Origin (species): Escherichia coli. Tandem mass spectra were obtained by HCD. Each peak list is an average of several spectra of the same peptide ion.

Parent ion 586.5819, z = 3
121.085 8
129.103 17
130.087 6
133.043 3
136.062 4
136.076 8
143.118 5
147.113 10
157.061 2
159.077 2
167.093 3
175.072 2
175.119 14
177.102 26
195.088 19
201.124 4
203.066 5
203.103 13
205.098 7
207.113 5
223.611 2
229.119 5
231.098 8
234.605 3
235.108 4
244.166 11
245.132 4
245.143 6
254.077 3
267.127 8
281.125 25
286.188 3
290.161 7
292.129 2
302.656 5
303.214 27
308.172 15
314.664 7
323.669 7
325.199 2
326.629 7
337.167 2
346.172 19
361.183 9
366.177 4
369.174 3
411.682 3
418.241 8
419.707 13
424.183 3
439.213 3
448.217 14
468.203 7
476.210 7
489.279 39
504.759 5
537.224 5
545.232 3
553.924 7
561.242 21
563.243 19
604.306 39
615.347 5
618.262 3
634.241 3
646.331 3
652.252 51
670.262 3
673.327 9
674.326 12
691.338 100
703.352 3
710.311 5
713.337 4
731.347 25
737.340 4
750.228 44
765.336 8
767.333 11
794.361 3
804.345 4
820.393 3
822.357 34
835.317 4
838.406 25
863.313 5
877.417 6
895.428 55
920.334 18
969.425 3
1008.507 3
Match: HGLC(cam)S(ph)DLGFSDADRK
ID confidence: very high
Modifications: carbamidomethylation on C4 and phosphorylation on S5
Molecular formula: C69H109N22O28PS
Share of listed intensity explained: 71%
Bond coverage: 12 of 14
Species: Escherichia coli
Order taken from the database: H1-G2, S5-D6
Peak identities:
- 691.338: y6
- 895.428: y8
- 652.252: b6-H3PO4
- 750.228: b6
- 604.306: y5
- 489.279: y4
- 822.357: b8-H3PO4
- 303.214: y2
- 177.102: internal GF-CO
- 838.406: y7
- 346.172: y6++
- 195.088: b2
- 920.334: b8
- 129.103: y1-H2O
- 308.172: b3
- 448.217: y8++
- 419.707: y7++
- 147.113: y1
- 673.327: y6-H2O
- 765.336: b7-H3PO4
- 418.241: y3
- 205.098: internal GF
- 553.924: parent-H3PO4+++
- 326.629: b6-H3PO4++
- 290.161: b3-H2O
- 468.203: b4
- 877.417: y8-H2O
- 130.087: y1-NH3
- 245.143: y4++
- 207.113: internal FS-CO
- 504.759: y9++
- 229.119: internal DL
- 537.224: b5-H3PO4
- 302.656: y5++
- 203.066: internal SD
- 863.313: b7
- 235.108: internal FS
- 201.124: internal DL-CO
- 835.317: a7
- 133.043: imm(C(cam))
- 820.393: y7-H2O
- 969.425: b9-H3PO4
- 1008.507: y9
- 439.213: y8-H2O++
- 234.605: b4++
- 167.093: a2
- 411.682: b8-H3PO4++
- 286.188: y2-NH3
- 337.167: y6-H2O++
- 292.129: internal GFS
- 175.072: internal SD-CO